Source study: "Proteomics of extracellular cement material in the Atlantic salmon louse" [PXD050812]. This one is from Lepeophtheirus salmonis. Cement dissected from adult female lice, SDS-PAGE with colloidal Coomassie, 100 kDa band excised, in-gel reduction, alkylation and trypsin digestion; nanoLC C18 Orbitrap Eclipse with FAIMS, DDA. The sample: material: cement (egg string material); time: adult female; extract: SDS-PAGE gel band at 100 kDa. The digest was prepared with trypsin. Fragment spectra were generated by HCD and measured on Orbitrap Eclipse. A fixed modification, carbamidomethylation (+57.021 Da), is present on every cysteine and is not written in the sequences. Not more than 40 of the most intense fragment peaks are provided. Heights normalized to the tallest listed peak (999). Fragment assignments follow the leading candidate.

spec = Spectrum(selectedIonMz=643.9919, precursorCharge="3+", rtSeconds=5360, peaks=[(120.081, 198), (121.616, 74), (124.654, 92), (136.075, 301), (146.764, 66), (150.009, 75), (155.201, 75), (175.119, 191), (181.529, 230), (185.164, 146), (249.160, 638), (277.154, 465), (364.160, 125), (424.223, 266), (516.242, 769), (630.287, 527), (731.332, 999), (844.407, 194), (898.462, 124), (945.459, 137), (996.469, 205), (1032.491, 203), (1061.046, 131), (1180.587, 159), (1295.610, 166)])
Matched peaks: {"y1 +R": 175.119, "y4 +PED": 516.242, "y5 +N": 630.287, "y6 +T": 731.332, "y7 +I": 844.407, "y8 +T": 945.459, "y9 +S": 1032.491, "b2 +IY": 277.154, "b3 +F": 424.223, "b7": 898.462, "a2": 249.160, "immonium F": 120.081, "immonium Y": 136.075}
Peptide: IYFVIDFSTITNPEDR
Estimated confidence: 99%
Mods: none
Intensity explained: 76%
Precursor neutral mass: 1928.954 Da